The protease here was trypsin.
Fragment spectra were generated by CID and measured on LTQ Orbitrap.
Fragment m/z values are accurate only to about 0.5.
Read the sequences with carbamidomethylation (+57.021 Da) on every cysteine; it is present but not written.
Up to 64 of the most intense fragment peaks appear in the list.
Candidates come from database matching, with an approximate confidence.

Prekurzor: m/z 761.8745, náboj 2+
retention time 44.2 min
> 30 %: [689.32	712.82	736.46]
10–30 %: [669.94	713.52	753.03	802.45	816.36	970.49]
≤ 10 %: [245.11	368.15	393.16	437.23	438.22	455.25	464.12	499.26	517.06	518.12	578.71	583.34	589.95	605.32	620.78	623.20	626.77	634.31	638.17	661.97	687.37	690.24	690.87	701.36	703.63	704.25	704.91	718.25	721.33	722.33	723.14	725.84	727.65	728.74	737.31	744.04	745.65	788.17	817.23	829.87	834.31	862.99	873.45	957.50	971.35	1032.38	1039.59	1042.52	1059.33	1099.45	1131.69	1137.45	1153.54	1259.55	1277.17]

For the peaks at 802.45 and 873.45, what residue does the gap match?
That is a gap of 71.00, so it matches alanine (A) (residue mass 71.04).

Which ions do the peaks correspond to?
mz,ion
393.16,y3 +FAR
464.12,y4 +A
689.32,y6 +PQ
802.45,y7 +L
873.45,y8 +A
437.23,y8²⁺
970.49,y9 +P
1137.45,y10 +S[Phospho]
669.94,y12²⁺ +SN
721.33,b7
834.31,b8 +L
1059.33,b10 +PQ
1039.59,y10-H3PO4
1153.54,y11-H3PO4
620.78,y12-H3PO4²⁺
368.15,b4-H2O
455.25,b5-H3PO4
623.20,b7-H3PO4
704.25,b7-NH3
736.46,b8-H3PO4
816.36,b8-H2O
1032.38,b11-H3PO4
1259.55,b12-H2O
712.82,prec-H3PO4²⁺
753.03,prec-H2O²⁺
690.24,y6+i
737.31,b8-H3PO4+i
971.35,y9+i

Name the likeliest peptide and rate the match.
LASNS[Phospho]PALPQAFAR (98%)

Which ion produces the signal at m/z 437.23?
Peak m/z 437.23 -> y8²⁺: the last 8 residues (ALPQAFAR), charge 2+.